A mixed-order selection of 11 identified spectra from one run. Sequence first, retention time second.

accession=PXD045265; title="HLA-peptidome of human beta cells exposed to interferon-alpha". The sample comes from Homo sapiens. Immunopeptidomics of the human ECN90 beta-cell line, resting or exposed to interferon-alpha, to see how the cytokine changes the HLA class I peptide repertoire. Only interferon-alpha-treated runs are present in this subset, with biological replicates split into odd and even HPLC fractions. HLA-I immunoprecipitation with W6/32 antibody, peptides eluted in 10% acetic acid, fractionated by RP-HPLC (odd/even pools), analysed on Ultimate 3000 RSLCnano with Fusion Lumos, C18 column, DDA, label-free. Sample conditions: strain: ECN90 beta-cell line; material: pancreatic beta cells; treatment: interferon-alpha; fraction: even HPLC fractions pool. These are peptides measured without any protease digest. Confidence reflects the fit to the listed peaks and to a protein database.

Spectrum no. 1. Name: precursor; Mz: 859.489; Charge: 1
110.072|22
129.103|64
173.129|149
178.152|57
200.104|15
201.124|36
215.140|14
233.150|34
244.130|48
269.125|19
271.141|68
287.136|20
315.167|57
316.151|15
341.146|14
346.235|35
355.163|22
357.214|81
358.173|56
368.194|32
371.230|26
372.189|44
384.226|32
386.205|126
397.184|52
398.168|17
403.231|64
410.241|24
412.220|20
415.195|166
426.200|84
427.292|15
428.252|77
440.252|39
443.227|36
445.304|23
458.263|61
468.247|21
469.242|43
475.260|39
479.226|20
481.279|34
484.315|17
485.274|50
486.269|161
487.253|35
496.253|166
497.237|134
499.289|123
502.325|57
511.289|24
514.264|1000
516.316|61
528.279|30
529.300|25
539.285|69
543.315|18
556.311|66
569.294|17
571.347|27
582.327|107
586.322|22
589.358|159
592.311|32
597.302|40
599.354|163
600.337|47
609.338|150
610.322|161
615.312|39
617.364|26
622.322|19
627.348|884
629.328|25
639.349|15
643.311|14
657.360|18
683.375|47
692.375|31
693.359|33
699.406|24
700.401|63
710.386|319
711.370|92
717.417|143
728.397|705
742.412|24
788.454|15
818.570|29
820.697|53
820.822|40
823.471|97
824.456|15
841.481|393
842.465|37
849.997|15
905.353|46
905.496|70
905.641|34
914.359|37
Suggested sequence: AAQSGVLTL (99%)
What each peak is: 200.104 (internal AQ), 215.140 (y2-H2O), 233.150 (y2), 244.130 (internal SGV), 269.125 (internal AQS-H2O), 271.141 (b3), 287.136 (internal AQS), 341.146 (b4-NH3), 346.235 (y3), 357.214 (internal SGVL), 358.173 (b4), 371.230 (internal GVLT), 372.189 (internal QSGV), 397.184 (b5-H2O), 398.168 (b5-NH3), 415.195 (b5), 427.292 (y4-H2O), 445.304 (y4), 484.315 (y5-H2O), 486.269 (a6), 496.253 (b6-H2O), 497.237 (b6-NH3), 502.325 (y5), 514.264 (b6), 571.347 (y6-H2O), 589.358 (y6), 599.354 (a7), 609.338 (b7-H2O), 610.322 (b7-NH3), 627.348 (b7), 699.406 (y7-H2O), 700.401 (a8), 710.386 (b8-H2O), 711.370 (b8-NH3), 717.417 (y7), 728.397 (b8), 788.454 (y8), 841.481 (parent-H2O), 842.465 (parent-NH3)
Recorded at 65.5 min

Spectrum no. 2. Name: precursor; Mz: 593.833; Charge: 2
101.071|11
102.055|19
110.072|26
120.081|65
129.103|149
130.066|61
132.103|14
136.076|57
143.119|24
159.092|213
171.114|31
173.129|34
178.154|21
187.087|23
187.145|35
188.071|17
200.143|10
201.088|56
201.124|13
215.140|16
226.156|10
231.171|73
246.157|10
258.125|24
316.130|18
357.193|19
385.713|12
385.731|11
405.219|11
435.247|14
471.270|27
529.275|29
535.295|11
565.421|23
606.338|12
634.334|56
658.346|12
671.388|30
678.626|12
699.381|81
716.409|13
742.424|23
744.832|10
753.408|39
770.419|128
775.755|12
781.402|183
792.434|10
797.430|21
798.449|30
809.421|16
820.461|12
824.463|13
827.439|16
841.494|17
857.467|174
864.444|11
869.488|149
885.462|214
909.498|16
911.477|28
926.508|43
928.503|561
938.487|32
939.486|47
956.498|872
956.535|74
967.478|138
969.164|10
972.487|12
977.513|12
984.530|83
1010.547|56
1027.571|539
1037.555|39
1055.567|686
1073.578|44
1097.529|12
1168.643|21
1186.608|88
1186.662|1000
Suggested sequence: REKDGLWAVL (99%)
What each peak is: 102.055 (imm(E)), 132.103 (y1), 159.092 (imm(W)), 231.171 (y2), 357.193 (internal GLW), 529.275 (b4), 671.388 (a6), 699.381 (b6), 857.467 (a7), 885.462 (b7), 928.503 (a8), 938.487 (b8-H2O), 956.498 (b8), 1027.571 (a9), 1037.555 (b9-H2O), 1055.567 (b9), 1186.662 (parent)
Recorded at 63.0 min

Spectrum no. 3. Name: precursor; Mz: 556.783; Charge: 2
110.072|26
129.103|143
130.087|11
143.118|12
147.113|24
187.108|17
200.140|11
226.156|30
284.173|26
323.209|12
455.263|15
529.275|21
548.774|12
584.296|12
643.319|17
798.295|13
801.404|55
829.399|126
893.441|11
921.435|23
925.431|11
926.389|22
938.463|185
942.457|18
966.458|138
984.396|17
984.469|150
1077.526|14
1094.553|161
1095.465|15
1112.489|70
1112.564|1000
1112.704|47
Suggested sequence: GISRDNWHK (99%)
What each peak is: 110.072 (imm(H)), 129.103 (y1-H2O), 130.087 (y1-NH3), 143.118 (a2), 147.113 (y1), 284.173 (y2), 529.275 (b5), 584.296 (y4), 643.319 (b6), 801.404 (a7), 829.399 (b7), 925.431 (y7-NH3), 938.463 (a8), 942.457 (y7), 966.458 (b8), 1112.564 (parent)
Recorded at 26.0 min

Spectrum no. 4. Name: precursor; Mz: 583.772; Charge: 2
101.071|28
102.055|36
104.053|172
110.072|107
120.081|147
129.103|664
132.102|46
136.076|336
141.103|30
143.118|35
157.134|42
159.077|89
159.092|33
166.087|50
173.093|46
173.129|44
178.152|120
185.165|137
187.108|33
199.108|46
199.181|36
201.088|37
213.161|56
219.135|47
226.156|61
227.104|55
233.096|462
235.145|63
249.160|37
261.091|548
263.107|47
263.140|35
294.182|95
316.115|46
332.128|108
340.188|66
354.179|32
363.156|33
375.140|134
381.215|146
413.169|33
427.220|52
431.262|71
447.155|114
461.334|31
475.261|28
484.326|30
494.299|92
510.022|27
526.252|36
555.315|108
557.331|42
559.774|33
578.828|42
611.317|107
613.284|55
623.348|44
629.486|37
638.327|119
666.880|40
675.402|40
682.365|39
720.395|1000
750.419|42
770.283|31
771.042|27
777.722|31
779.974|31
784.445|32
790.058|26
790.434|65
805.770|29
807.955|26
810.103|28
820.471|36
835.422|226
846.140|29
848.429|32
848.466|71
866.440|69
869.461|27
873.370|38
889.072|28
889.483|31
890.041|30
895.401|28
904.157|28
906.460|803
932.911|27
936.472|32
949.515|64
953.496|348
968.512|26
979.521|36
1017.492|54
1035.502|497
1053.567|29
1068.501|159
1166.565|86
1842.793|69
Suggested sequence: MEADPELSKF (99%)
What each peak is: 102.055 (imm(E)), 104.053 (imm(M)), 120.081 (imm(F)), 166.087 (y1), 173.093 (internal EA-CO), 199.108 (internal PE-CO), 201.088 (internal EA), 227.104 (internal PE), 233.096 (a2), 261.091 (b2), 294.182 (y2), 316.115 (internal EAD), 332.128 (b3), 340.188 (internal PEL), 381.215 (y3), 413.169 (internal EADP), 427.220 (internal PELS), 447.155 (b4), 494.299 (y4), 555.315 (internal PELSK), 623.348 (y5), 720.395 (y6), 835.422 (y7), 873.370 (b8), 906.460 (y8), 1017.492 (y9-H2O), 1035.502 (y9)
Recorded at 56.8 min

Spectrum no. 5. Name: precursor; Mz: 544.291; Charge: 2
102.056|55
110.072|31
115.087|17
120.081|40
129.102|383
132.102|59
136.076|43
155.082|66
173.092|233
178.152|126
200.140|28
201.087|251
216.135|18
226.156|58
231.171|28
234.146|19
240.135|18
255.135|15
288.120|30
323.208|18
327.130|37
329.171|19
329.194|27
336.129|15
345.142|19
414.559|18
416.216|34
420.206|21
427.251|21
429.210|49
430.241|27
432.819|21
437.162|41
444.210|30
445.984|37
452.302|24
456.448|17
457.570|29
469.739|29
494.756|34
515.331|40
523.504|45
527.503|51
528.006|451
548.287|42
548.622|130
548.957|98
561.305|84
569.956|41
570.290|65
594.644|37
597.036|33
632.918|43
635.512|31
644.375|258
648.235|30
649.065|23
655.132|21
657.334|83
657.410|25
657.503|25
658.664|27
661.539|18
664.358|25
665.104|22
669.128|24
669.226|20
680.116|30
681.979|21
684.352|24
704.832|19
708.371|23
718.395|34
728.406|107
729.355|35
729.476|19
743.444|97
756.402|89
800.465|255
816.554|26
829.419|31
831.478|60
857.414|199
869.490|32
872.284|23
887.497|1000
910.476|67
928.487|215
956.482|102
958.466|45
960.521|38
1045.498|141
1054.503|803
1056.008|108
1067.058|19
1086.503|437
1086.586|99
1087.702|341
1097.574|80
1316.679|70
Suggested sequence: AESGVERQVL (99%)
What each peak is: 102.056 (imm(E)), 132.102 (y1), 173.092 (a2), 201.087 (b2), 231.171 (y2), 288.120 (b3), 327.130 (b4-H2O), 345.142 (b4), 416.216 (a5), 420.206 (b8-H2O^2), 429.210 (b8^2), 444.210 (b5), 469.739 (b9-H2O^2), 515.331 (y4), 644.375 (y5), 729.355 (b7), 743.444 (y6), 800.465 (y7), 829.419 (a8), 857.414 (b8), 869.490 (y8-H2O), 887.497 (y8), 928.487 (a9), 956.482 (b9)
Recorded at 41.0 min

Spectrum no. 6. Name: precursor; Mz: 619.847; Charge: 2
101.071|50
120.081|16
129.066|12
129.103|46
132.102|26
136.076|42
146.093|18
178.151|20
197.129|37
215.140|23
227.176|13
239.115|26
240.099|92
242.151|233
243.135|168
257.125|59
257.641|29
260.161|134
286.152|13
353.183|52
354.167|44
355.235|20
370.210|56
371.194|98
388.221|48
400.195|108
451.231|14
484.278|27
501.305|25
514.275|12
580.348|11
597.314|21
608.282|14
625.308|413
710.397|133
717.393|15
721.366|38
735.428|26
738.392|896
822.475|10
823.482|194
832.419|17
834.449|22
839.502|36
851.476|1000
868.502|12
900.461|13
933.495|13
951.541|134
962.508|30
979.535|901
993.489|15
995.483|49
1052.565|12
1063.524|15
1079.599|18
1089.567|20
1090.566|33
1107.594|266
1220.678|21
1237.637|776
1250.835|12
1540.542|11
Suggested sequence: RENPQLLQQI (99%)
What each peak is: 101.071 (imm(Q)), 132.102 (y1), 227.176 (internal LL), 242.151 (y2-H2O), 243.135 (y2-NH3), 257.125 (internal QQ), 260.161 (y2), 286.152 (b2), 355.235 (internal QLL), 370.210 (y3-H2O), 371.194 (y3-NH3), 388.221 (y3), 400.195 (b3), 484.278 (y4-NH3), 501.305 (y4), 580.348 (internal PQLLQ), 597.314 (a5), 608.282 (b5-NH3), 625.308 (b5), 710.397 (a6), 721.366 (b6-NH3), 738.392 (b6), 822.475 (y7-NH3), 823.482 (a7), 834.449 (b7-NH3), 839.502 (y7), 851.476 (b7), 951.541 (a8), 962.508 (b8-NH3), 979.535 (b8), 1079.599 (a9), 1090.566 (b9-NH3), 1107.594 (b9)
Recorded at 54.5 min

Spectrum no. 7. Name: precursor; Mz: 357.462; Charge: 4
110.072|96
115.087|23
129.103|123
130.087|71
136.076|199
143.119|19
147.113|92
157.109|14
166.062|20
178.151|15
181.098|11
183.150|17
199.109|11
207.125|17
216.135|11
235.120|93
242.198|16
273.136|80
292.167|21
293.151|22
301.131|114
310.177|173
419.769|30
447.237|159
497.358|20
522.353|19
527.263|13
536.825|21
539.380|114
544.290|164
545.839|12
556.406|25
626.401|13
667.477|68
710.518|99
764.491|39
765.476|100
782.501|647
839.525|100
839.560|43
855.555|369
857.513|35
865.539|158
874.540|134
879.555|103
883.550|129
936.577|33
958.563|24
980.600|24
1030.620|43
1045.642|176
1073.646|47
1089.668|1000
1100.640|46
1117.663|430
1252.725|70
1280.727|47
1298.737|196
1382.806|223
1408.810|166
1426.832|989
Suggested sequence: RLIRKDTPHYK (99%)
What each peak is: 110.072 (imm(H)), 129.103 (y1-H2O), 130.087 (y1-NH3), 136.076 (imm(Y)), 147.113 (y1), 242.198 (a2), 292.167 (y2-H2O), 293.151 (y2-NH3), 310.177 (y2), 447.237 (y3), 522.353 (b4-NH3), 527.263 (y4-NH3), 539.380 (b4), 544.290 (y4), 667.477 (b5), 764.491 (b6-H2O), 765.476 (b6-NH3), 782.501 (b6), 855.555 (a7), 865.539 (b7-H2O), 883.550 (b7), 980.600 (b8), 1089.668 (a9), 1100.640 (b9-NH3), 1117.663 (b9), 1252.725 (y10-H2O), 1280.727 (b10), 1426.832 (parent)
Recorded at 24.9 min

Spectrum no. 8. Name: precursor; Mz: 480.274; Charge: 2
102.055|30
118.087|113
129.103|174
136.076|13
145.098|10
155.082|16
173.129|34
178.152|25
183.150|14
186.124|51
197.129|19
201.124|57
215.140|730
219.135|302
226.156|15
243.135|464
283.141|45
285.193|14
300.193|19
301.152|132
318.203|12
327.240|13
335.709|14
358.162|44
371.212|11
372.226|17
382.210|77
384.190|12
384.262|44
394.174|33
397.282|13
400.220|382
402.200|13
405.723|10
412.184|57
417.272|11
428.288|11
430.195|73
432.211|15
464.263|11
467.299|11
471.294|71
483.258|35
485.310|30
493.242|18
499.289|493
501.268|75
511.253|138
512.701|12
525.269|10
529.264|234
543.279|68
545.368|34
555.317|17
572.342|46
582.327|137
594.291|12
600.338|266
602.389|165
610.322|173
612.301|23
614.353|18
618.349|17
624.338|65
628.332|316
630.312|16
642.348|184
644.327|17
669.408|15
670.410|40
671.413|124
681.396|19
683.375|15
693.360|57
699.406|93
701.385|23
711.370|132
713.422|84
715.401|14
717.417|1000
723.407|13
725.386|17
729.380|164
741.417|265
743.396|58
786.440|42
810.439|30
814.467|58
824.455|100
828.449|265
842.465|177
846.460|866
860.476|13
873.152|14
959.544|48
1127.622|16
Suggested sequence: IEDGKVVTV (99%)
What each peak is: 102.055 (imm(E)), 118.087 (y1), 186.124 (internal GK), 201.124 (y2-H2O), 215.140 (a2), 219.135 (y2), 243.135 (b2), 285.193 (internal GKV), 300.193 (y3-H2O), 301.152 (internal DGK), 318.203 (y3), 327.240 (internal KVV), 358.162 (b3), 371.212 (b7^2), 384.262 (internal GKVV), 400.220 (internal DGKV), 417.272 (y4), 428.288 (internal KVVT), 430.195 (internal EDGK), 525.269 (b5-H2O), 543.279 (b5), 545.368 (y5), 602.389 (y6), 614.353 (a6), 624.338 (b6-H2O), 642.348 (b6), 699.406 (y7-H2O), 713.422 (a7), 717.417 (y7), 723.407 (b7-H2O), 741.417 (b7), 814.467 (a8), 824.455 (b8-H2O), 828.449 (y8-H2O), 842.465 (b8), 846.460 (y8), 959.544 (parent)
Recorded at 43.1 min

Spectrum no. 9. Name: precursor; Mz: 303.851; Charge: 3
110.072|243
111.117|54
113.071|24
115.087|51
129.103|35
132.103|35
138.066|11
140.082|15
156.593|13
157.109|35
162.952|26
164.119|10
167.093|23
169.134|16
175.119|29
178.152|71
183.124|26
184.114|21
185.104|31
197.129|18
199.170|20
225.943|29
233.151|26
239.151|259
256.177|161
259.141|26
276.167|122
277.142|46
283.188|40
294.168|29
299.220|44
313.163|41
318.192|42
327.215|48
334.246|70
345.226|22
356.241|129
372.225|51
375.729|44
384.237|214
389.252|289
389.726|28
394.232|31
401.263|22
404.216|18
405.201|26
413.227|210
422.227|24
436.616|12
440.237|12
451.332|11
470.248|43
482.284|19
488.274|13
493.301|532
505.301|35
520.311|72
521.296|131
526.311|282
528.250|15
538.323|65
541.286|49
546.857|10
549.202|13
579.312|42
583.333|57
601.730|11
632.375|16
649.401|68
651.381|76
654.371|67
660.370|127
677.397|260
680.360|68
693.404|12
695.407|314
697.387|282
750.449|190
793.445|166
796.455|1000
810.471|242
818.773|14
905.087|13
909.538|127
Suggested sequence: VRAGHRTL (98%)
What each peak is: 110.072 (imm(H)), 132.103 (y1), 233.151 (y2), 239.151 (b2-NH3), 256.177 (b2), 299.220 (a3), 327.215 (b3), 356.241 (a4), 372.225 (y3-NH3), 384.237 (b4), 389.252 (y3), 389.726 (b7^2), 422.227 (internal RAGH), 493.301 (a5), 521.296 (b5), 526.311 (y4), 583.333 (y5), 649.401 (a6), 654.371 (y6), 660.370 (b6-NH3), 677.397 (b6), 793.445 (y7-NH3), 810.471 (y7), 909.538 (parent)
Recorded at 22.4 min

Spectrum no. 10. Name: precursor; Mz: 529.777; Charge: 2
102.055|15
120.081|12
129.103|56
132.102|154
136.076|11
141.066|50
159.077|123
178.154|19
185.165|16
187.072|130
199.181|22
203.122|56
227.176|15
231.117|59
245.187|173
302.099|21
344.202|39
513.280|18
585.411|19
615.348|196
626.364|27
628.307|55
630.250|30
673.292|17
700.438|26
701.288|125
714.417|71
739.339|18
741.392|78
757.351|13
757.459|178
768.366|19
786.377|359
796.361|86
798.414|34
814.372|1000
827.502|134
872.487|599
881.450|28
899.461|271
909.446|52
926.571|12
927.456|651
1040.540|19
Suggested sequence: GEDGDRALLL (99%)
What each peak is: 102.055 (imm(E)), 132.102 (y1), 159.077 (a2), 187.072 (b2), 227.176 (y2-H2O), 245.187 (y2), 302.099 (b3), 585.411 (y5), 630.250 (b6), 673.292 (a7), 700.438 (y6), 701.288 (b7), 757.459 (y7), 786.377 (a8), 796.361 (b8-H2O), 814.372 (b8), 872.487 (y8), 899.461 (a9), 909.446 (b9-H2O), 927.456 (b9)
Likely co-fragmented peptide: MVIVPTREL (2+), giving 231.117 (b2), 344.202 (b3), 615.348 (y5), 714.417 (y6), 827.502 (y7), 926.571 (y8)
Recorded at 58.7 min

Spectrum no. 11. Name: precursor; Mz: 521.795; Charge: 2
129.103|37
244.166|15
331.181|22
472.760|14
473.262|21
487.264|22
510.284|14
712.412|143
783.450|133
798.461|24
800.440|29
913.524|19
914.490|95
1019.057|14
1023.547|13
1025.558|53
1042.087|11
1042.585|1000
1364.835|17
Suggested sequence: KMAPKPQSR (99%)
What each peak is: 331.181 (b3), 487.264 (y4), 712.412 (y6), 783.450 (y7), 914.490 (y8), 1042.585 (parent)
Recorded at 20.3 min